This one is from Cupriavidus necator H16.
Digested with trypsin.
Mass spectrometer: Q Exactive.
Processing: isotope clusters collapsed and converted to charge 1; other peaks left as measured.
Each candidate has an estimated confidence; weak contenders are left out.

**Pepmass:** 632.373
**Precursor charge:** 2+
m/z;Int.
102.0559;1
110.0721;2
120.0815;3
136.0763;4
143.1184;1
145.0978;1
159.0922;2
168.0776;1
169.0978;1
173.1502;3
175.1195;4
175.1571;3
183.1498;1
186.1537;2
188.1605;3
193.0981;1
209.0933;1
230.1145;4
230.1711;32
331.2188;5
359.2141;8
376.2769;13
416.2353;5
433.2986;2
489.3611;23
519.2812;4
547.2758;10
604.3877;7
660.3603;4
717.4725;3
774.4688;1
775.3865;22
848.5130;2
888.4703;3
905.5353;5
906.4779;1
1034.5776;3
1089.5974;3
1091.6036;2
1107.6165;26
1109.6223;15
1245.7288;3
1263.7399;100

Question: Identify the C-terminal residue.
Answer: K (lysine).

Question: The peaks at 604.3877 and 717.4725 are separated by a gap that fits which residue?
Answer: A residue mass of 113.0841, that of leucine or isoleucine (L/I), matches the observed gap of 113.0848.

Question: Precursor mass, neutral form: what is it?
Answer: 1262.731 Da, the result of (m/z minus 1.00728) times 2.

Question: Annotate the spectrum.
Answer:
376.2769: y(1) +K[+229.1629]
489.3611: y(2) +L
604.3877: y(3) +D
717.4725: y(4) +I
848.5130: y(5) +M
905.5353: y(6) +G
359.2141: b(1) +[+229.1629]-E
416.2353: b(2) +G
547.2758: b(3) +M
660.3603: b(4) +I
775.3865: b(5) +D
888.4703: b(6) +L
331.2188: a(1)
519.2812: a(3)
1263.7399: precursor
102.0559: imm. E
230.1711: whole tag

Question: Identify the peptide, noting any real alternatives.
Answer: {"[+229.1629]-EGMIDLK[+229.1629]": 0.99}